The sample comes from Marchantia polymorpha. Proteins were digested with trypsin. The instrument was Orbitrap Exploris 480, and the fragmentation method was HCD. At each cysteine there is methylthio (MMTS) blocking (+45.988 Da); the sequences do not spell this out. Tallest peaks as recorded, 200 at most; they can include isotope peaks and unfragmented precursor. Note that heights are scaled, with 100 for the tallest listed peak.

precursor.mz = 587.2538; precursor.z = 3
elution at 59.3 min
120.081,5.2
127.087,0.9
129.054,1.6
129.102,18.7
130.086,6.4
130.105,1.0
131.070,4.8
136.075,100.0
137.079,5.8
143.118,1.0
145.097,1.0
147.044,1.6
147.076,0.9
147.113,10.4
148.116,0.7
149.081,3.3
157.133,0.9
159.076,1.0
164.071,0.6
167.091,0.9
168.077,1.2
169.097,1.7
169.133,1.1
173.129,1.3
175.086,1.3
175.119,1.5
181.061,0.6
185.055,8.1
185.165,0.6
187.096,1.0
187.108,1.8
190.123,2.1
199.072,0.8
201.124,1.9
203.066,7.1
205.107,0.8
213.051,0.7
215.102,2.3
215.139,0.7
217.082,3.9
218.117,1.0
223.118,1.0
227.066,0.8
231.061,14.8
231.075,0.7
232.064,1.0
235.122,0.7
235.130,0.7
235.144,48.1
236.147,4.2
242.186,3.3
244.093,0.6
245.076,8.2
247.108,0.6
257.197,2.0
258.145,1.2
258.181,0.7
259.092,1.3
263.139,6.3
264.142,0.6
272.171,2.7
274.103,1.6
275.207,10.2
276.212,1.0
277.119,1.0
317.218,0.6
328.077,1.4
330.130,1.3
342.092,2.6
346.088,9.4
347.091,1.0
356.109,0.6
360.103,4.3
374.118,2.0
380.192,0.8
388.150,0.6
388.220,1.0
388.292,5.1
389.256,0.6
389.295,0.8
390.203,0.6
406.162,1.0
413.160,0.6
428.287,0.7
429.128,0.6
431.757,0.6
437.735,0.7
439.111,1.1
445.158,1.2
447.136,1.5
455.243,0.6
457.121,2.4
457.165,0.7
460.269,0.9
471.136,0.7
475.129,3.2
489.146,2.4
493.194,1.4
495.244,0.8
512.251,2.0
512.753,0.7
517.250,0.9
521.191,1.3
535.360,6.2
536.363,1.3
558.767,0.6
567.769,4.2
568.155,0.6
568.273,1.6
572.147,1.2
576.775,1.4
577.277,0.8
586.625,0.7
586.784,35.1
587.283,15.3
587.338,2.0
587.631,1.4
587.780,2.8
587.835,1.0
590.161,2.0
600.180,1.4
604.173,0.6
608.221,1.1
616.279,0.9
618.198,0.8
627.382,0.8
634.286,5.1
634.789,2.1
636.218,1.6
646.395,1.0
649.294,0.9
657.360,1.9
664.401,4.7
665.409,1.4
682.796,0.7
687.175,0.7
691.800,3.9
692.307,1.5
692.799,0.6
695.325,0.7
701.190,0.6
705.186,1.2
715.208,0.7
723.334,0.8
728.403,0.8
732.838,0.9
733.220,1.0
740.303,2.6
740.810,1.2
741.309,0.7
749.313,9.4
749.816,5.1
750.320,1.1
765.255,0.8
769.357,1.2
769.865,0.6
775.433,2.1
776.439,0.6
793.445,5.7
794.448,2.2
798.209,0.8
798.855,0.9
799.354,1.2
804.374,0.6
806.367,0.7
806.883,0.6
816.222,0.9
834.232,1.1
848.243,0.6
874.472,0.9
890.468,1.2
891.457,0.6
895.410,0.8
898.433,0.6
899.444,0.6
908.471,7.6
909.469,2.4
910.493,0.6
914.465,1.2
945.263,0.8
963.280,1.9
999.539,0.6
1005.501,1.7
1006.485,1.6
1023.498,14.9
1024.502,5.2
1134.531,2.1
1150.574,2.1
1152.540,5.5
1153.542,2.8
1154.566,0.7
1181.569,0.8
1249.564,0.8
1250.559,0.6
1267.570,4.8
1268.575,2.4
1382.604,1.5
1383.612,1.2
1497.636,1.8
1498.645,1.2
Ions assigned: 147.113 y1 +K, 275.207 y2 +K, 388.292 y3 +L, 535.360 y4 +F, 664.401 y5 +E, 793.445 y6 +E, 908.471 y7 +D, 1023.498 y8 +D, 512.251 y8²⁺, 1152.540 y9 +E, 576.775 y9²⁺, 1267.570 y10 +D, 634.286 y10²⁺, 1382.604 y11 +D, 691.800 y11²⁺, 749.313 y12²⁺ +D, 798.855 y13²⁺ +V, 263.139 b2 +YV, 493.194 b4 +DD, 608.221 b5 +D, 129.102 y1-H2O, 130.086 y1-NH3, 257.197 y2-H2O, 258.181 y2-NH3, 646.395 y5-H2O, 775.433 y6-H2O, 388.220 y6-H2O²⁺, 890.468 y7-H2O, 1134.531 y9-H2O, 567.769 y9-H2O²⁺, 1249.564 y10-H2O, 682.796 y11-H2O²⁺, 740.303 y12-H2O²⁺, 235.144 a2, 187.108 int. VD-CO, 203.066 int. DD-CO, 215.102 int. VD, 217.082 int. DE-CO, 227.066 int. DE-H2O, 231.061 int. DD, 242.186 int. LK, 245.076 int. DE, 259.092 int. EE, 277.119 int. EF, 330.130 int. VDD, 342.092 int. DDE-H2O, 346.088 int. DDD, 356.109 int. DEE-H2O, 360.103 int. DDE, 374.118 int. DEE, 388.150 int. EEF-H2O, 389.256 int. FLK, 390.203 int. EFL, 406.162 int. EEF, 445.158 int. VDDD, 475.129 int. DDDE, 489.146 int. EDDE, 521.191 int. DEEF, 120.081 F immonium, 136.075 Y immonium, 130.105 y1-H2O M+1, 137.079 Y immonium M+1, 148.116 y1 M+1, 232.064 int. DD M+1, 236.147 a2 M+1, 264.142 b2 M+1, 276.212 y2 M+1, 347.091 int. DDD M+1, 389.295 y3 M+1, 512.753 y8²⁺ M+1, 536.363 y4 M+1, 568.273 y9-H2O²⁺ M+1, 577.277 y9²⁺ M+1, 634.789 y10²⁺ M+1, 665.409 y5 M+1, 692.307 y11²⁺ M+1, 740.810 y12-H2O²⁺ M+1, 741.309 y12-H2O²⁺ M+2, 749.816 y12²⁺ M+1, 750.320 y12²⁺ M+2, 776.439 y6-H2O M+1, 794.448 y6 M+1, 799.354 y13²⁺ M+1, 909.469 y7 M+1, 1024.502 y8 M+1, 1153.542 y9 M+1, 1250.559 y10-H2O M+1, 1268.575 y10 M+1, 1383.612 y11 M+1
First choice: YVDDDEDDEEFLKK
Conf.: 0.99
Modified residues: none | Chemical formula: C76H110N16O32 | Calculated mass: 1758.7472 Da | Precursor neutral mass: 1758.740 Da